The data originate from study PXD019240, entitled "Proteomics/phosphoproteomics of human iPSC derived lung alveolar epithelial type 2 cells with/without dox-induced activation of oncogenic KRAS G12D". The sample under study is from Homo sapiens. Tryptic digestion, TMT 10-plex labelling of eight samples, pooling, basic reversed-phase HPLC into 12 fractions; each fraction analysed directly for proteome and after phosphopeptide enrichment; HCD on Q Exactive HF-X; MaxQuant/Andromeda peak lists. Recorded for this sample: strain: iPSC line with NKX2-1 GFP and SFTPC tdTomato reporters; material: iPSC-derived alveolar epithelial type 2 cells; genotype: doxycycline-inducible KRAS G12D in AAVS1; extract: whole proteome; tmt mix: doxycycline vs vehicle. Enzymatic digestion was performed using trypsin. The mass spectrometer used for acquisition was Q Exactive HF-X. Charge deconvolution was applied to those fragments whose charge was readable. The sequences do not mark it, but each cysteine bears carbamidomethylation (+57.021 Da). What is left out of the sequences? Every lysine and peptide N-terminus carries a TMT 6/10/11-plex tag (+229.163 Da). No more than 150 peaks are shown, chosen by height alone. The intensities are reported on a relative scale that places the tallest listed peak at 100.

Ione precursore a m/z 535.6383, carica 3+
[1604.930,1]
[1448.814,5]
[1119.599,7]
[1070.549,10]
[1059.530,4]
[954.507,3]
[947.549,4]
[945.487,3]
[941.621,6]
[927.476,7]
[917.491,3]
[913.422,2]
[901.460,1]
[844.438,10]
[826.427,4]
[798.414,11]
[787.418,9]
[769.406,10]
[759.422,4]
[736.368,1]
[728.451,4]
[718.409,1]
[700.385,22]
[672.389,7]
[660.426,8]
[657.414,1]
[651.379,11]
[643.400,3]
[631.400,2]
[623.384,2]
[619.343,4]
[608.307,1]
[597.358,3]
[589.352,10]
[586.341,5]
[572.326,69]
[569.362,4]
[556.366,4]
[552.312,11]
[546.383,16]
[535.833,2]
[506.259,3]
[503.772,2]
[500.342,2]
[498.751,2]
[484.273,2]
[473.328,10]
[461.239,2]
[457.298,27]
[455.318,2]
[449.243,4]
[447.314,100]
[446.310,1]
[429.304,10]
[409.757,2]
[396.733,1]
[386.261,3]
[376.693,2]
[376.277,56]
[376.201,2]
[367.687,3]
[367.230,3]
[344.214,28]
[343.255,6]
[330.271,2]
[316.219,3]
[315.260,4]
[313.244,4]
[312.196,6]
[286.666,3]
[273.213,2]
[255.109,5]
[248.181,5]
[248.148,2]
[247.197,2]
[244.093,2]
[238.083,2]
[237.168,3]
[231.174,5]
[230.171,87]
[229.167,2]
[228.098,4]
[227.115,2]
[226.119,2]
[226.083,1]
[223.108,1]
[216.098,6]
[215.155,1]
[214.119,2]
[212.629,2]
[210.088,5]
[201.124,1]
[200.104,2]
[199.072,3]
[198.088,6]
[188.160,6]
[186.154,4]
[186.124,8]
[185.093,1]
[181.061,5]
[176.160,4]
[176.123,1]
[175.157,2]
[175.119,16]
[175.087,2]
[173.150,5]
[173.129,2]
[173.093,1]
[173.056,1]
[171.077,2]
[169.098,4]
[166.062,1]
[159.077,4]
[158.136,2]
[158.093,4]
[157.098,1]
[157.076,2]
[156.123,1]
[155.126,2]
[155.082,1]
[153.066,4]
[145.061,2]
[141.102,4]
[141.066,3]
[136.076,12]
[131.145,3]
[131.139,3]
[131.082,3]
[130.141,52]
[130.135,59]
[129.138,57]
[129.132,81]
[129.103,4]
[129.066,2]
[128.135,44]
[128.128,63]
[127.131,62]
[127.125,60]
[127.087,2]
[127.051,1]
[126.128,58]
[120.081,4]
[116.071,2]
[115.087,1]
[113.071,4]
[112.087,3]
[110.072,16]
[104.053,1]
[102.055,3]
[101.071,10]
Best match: NLDQSGTNVAK (prob. 0.99)
Chemical formula: C62[13C]8H119N17[15N]2O23
Cleavages seen: 10 of 10
Protein match: Apolipoprotein L2 (APOL2, Q9BQE5)
Location: 183-193
Organism: Homo sapiens
Measured neutral mass: 1603.893 Da
Peak annotations:
immonium Q 101.071
reporter 126.128
internal SG-H2O 127.051
reporter 127.125
reporter 127.131
reporter 128.128
reporter 128.135
reporter 129.132
reporter 129.138
reporter 130.135
reporter 130.141
internal GT-CO 131.082
reporter 131.139
reporter 131.145
internal GT-H2O 141.066
internal SG 145.061
internal GT 159.077
internal NV-CO 186.124
internal QS-H2O 198.088
internal NV 214.119
internal QS 216.098
intact tag 230.171
intact tag isotope 231.174
internal DQ 244.093
a1 316.219
b1 344.214
y1 376.277
a2 429.304
y2 447.314
b2 457.298
y3 546.383
b3 572.326
y4-NH3 643.400
y4 660.426
a4 672.389
b4 700.385
a5 759.422
b5-H2O 769.406
b5 787.418
b6-H2O 826.427
b6 844.438
a7 917.491
b7-H2O 927.476
b7 945.487
b8 1059.530